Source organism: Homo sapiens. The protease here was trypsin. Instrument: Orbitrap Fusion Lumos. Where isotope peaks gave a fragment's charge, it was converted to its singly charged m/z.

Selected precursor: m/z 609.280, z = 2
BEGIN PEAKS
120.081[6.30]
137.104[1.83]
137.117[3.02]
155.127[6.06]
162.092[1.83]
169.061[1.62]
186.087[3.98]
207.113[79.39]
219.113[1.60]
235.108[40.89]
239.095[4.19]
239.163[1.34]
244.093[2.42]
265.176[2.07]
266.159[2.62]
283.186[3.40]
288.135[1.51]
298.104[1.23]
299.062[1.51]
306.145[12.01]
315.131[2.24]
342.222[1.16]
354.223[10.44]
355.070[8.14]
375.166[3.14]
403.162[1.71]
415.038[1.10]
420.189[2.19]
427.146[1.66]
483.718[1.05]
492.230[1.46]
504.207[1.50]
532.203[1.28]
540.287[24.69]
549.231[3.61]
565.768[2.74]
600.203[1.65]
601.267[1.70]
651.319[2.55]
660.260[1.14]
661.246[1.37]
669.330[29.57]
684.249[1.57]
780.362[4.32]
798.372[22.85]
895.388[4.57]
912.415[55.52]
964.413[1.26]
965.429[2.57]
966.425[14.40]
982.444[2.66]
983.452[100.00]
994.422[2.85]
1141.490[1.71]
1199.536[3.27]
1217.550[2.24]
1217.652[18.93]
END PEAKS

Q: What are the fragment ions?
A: 155.127 (y1), 283.186 (y2), 354.223 (y3), 540.287 (y5), 669.330 (y6), 798.372 (y7), 912.415 (y8), 983.452 (y9), 492.230 (y9²⁺), 565.768 (y10²⁺), 235.108 (b2), 306.145 (b3), 420.189 (b4), 549.231 (b5), 137.117 (y1-H2O), 265.176 (y2-H2O), 266.159 (y2-NH3), 651.319 (y6-H2O), 780.362 (y7-H2O), 895.388 (y8-NH3), 966.425 (y9-NH3), 483.718 (y9-NH3²⁺), 288.135 (b3-H2O), 403.162 (b4-NH3), 532.203 (b5-NH3), 660.260 (b6-H2O), 661.246 (b6-NH3), 207.113 (a2), 1217.550 (p), 186.087 (internal-AN), 219.113 (internal-FA), 244.093 (internal-NE), 315.131 (internal-ANE), 120.081 (F immonium)

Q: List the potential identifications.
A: SFANEEGEAQK(+8) - confident

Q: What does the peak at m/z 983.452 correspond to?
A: The peak at m/z 983.452 belongs to y9, i.e. the last 9 residues (ANEEGEAQK), charge 1+.

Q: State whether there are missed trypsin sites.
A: The peptide contains none.

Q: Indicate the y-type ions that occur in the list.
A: y1, y2, y3, y5, y6, y7, y8, y9 and y10.